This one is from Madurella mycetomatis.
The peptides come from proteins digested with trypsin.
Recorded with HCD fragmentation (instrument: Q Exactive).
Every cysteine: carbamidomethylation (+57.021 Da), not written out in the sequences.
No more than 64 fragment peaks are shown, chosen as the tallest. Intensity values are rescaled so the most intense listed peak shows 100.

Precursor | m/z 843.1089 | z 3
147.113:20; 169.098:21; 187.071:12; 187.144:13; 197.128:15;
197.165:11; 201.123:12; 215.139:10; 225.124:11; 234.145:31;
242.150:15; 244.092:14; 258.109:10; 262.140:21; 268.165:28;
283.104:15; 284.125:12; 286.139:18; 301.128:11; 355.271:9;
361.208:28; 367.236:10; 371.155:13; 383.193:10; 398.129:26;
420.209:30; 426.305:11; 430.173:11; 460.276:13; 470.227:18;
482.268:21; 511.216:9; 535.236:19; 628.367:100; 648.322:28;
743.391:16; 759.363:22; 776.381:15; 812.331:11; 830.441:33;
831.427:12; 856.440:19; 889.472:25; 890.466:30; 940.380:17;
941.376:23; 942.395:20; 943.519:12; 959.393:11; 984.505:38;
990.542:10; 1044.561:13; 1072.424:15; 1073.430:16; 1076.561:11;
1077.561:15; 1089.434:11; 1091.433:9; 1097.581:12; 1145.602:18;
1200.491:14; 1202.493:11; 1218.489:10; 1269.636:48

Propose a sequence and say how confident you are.
1. KILAGEEDQLGDITTLSDPAVVDK - 99%

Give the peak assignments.
628.367 y(6), 1269.636 b(12), 984.505 b(9), 420.209 b(8)-NH3 2+, 268.165 internal-PAV, 361.208 y(3), 262.140 y(2), 147.113 y(1), 856.440 b(8), 286.139 internal-LGD, 1145.602 y(11), 743.391 y(7), 242.150 internal-LAG, 460.276 y(4), 371.155 internal-SDPA, 1044.561 y(10), 284.125 internal-DPA, 943.519 y(9), 1097.581 b(10), 426.305 b(4), 383.193 internal-DPAV, 258.109 internal-AGE, 367.236 internal-PAVV, 355.271 b(3)

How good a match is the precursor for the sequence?
Computed m/z 843.1094, giving -0.6 ppm error.

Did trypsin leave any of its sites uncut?
1; cleavage was missed after K1.

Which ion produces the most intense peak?
You are looking at y(6) at m/z 628.367, which corresponds to the last 6 residues (PAVVDK), charge 1+.